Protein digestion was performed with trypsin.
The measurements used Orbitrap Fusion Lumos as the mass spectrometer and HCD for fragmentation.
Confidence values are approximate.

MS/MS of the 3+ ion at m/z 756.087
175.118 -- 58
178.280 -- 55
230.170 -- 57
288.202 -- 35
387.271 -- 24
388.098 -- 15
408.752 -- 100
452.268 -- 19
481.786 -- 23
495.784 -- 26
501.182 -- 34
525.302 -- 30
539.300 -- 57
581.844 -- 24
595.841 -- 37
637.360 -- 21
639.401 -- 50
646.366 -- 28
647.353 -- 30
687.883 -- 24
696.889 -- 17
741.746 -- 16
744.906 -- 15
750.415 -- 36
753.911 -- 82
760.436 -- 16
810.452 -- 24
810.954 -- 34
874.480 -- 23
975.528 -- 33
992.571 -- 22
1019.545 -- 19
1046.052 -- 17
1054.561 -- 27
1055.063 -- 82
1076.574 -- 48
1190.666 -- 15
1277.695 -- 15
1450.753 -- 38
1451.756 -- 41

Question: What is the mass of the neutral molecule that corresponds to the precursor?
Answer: 2265.239 Da, which is the difference m/z − 1.00728 multiplied by 3.

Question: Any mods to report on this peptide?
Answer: Yes. To be listed: a TMT 6/10/11-plex tag on the N-terminus and a TMT 6/10/11-plex tag on K2.

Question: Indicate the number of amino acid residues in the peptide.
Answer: Peptide length = 16 residues.

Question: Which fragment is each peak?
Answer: 175.118 y1 +R | 387.271 y3 +LV | 647.353 y5 +ME | 760.436 y6 +I | 874.480 y7 +N | 975.528 y8 +T | 1076.574 y9 +T | 1450.753 y13 | 408.752 b3^2 +[TMT6plex]-NK[TMT6plex]D | 452.268 b4^2 +S | 495.784 b5^2 +S | 539.300 b6^2 +S | 1190.666 b7 +L | 595.841 b7^2 | 646.366 b8^2 +T | 696.889 b9^2 +T | 753.911 b10^2 +N | 810.452 b11^2 +I | 637.360 b8-H2O^2 | 687.883 b9-H2O^2 | 744.906 b10-H2O^2 | 750.415 parent-NH3^3 | 230.170 whole tag | 810.954 b11^2 M+1 | 1451.756 y13 M+1

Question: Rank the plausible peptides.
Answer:
1. [TMT6plex]-NK[TMT6plex]DSSSLTTNIMELVR (high, 99%)

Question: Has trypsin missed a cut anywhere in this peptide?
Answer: 1, after K2.

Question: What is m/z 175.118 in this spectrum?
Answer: The peak at m/z 175.118 is assigned to y1, which represents the last residue (R), charge 1+.